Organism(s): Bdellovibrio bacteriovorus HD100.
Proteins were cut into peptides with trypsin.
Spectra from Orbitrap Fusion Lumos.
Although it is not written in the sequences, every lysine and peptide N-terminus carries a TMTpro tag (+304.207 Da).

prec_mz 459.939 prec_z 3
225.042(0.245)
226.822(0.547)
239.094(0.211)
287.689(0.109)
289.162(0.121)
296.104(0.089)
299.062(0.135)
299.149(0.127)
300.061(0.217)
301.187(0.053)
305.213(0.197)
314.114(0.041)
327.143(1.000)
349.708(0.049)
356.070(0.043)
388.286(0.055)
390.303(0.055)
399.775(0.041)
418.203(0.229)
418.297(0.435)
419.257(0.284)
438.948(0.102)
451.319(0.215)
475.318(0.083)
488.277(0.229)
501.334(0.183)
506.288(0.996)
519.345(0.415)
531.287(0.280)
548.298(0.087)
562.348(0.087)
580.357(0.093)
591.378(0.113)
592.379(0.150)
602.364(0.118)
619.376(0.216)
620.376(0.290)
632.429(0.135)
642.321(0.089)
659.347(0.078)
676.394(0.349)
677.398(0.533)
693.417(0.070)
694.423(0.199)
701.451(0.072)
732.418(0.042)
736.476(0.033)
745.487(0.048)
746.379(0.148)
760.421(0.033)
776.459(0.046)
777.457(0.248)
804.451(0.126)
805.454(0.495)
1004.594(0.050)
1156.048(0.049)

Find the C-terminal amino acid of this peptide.
R (arginine).

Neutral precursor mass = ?
First m/z − 1.00728, then × 3: 1376.795 Da.

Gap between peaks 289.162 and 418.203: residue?
Subtraction gives 129.041, which matches the residue mass of glutamate (E) (129.043).

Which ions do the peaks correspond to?
289.162 -> y_2 | 418.203 -> y_3 | 531.287 -> y_4 | 659.347 -> y_5 | 746.379 -> y_6 | 418.297 -> b_1 | 519.345 -> b_2 | 632.429 -> b_3 | 642.321 -> y_5-NH3 | 501.334 -> b_2-H2O | 701.451 -> b_4-H2O | 390.303 -> a_1 | 305.213 -> tag ion

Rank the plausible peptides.
LTLSQIENR (high)

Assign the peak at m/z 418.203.
The peak at m/z 418.203 is the ion y_3, which here means the last 3 residues (ENR), charge 1+.

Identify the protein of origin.
Stress response protein (yhbH, Q6MR69), residues 342 to 350.

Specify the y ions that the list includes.
y2, y3, y4, y5 and y6.